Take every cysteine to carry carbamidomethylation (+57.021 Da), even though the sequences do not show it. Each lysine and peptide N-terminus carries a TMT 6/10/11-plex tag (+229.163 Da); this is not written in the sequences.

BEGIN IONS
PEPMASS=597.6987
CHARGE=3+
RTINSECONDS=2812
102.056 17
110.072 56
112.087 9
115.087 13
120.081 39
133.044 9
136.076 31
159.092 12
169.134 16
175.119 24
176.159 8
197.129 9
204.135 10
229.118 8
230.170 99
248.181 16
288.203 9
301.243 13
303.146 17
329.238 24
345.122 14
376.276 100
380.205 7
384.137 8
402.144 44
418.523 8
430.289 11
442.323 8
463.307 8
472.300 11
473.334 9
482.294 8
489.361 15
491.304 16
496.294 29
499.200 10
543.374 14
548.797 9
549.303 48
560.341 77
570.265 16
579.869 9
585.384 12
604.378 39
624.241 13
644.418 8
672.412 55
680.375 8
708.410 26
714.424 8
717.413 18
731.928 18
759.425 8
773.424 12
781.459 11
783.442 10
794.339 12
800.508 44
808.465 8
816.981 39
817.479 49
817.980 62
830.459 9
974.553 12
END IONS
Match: VTLEYRPVIDK
Confidence in the match: 0.99
Modified residues: only the fixed ones; Monoisotopic mass: 1790.0708 Da; Explained intensity: 46%; Bond coverage: 7 of 10; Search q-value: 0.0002; Source protein: Succinate dehydrogenase [ubiquinone] flavoprotein subunit, mitochondrial (Sdha, Q8K2B3); Location: 637-647; Precursor neutral mass: 1790.074 Da
Peak labels: immonium E at 102.056; immonium R-NH3 at 112.087; immonium Y at 136.076; cleaved tag at 230.170; a1 at 301.243; b1 at 329.238; y1 at 376.276; b2 at 430.289; y2 at 491.304; b6^2 at 496.294; b3 at 543.374; y7^2 at 560.341; a4 at 644.418; b4 at 672.412; b10^2 at 708.410; y10^2 at 731.928; y5 at 800.508; b5-H2O at 817.479; b6-NH3 at 974.553

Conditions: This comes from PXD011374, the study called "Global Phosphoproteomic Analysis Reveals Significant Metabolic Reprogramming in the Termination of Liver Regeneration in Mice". Organism of origin: Mus musculus. Recorded for this sample: material: liver; extract: phosphopeptides (IMAC enrichment). Proteins were proteolysed with trypsin. Instrument: Q Exactive Plus; fragmentation: HCD.